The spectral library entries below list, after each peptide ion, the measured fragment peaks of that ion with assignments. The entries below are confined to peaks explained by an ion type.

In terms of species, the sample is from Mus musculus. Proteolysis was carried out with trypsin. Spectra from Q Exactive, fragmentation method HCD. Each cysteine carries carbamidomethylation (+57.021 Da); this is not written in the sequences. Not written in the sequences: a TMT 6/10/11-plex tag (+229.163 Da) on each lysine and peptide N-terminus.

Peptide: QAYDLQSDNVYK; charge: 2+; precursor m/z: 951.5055
(136.076,6) Y immonium
(230.171,100) whole tag
(317.109,2) SDN internal
(330.234,38) a1
(350.135,5) AYD internal
(358.229,68) b1
(376.276,50) y1
(401.272,13) a2
(429.267,42) b2
(539.339,39) y2
(564.334,13) a3
(592.331,17) b3
(638.408,8) y3
(707.356,82) b4
(735.422,2) y4-NH3
(752.451,32) y4
(820.443,11) b5
(867.476,6) y5
(920.505,3) a6
(942.995,6) precursor-NH3 2+
(943.491,8) precursor-NH3 2+ iso1
(948.498,13) b6
(954.511,14) y6
(1035.532,2) b7
(1065.545,3) y7-NH3
(1132.554,2) b8-H2O
(1150.557,10) b8
(1195.652,10) y8
(1264.600,8) b9
(1310.673,5) y9
(1363.670,2) b10
(1544.784,2) y11
Probability: 99%

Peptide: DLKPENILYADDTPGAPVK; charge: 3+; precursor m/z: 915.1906
(136.076,7) Y immonium
(155.082,17) PG internal
(226.119,12) PGA internal
(230.171,61) whole tag
(286.703,6) y3 2+
(341.146,3) PEN internal
(345.197,26) b1
(376.276,67) y1
(408.273,15) b3 2+
(430.287,5) a2
(458.282,7) b2
(471.350,4) LK internal
(475.345,9) y2
(521.322,18) b5 2+
(572.398,100) y3
(578.343,84) b6 2+
(634.885,63) b7 2+
(643.436,11) y4
(691.427,58) b8 2+
(700.456,13) y5
(772.958,18) b9 2+
(787.543,5) a3
(797.509,49) y6
(808.477,6) b10 2+
(815.541,16) b3
(865.991,11) b11 2+
(898.557,13) y7
(923.505,10) b12 2+
(924.005,13) b12 2+ iso1
(1013.582,3) y8
(1128.612,4) y9
(1155.678,5) b6
(1268.765,4) b7
Probability: 99%